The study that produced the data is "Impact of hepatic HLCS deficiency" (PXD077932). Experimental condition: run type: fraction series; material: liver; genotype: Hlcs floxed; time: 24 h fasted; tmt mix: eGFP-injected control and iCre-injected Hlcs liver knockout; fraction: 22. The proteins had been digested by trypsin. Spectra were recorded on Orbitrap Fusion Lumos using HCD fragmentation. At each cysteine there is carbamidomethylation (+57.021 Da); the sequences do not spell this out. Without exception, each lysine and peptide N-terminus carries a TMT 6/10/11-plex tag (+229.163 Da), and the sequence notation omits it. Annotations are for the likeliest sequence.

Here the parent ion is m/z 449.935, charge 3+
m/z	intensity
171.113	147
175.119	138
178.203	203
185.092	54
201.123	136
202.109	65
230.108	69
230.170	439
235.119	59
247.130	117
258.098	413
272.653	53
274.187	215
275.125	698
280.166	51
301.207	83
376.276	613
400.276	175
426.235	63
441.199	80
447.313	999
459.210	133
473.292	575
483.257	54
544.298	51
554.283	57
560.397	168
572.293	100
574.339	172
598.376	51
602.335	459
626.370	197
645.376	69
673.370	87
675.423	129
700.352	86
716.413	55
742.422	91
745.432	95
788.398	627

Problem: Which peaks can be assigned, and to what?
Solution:
  376.276 y1+
  675.423 y4+
  301.207 b1+
  473.292 b3+
  602.335 b4+
  673.370 b5+
  574.339 a4+
  645.376 a5+
  230.170 intact tag

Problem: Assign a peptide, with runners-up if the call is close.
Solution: AATEALGEK
Certainty: good, 95%

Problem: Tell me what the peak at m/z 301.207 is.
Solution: The m/z 301.207 peak is b1+, meaning the first residue (A), charge 1+.

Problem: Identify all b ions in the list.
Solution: b1, b3, b4 and b5.

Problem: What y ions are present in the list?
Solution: y1 and y4.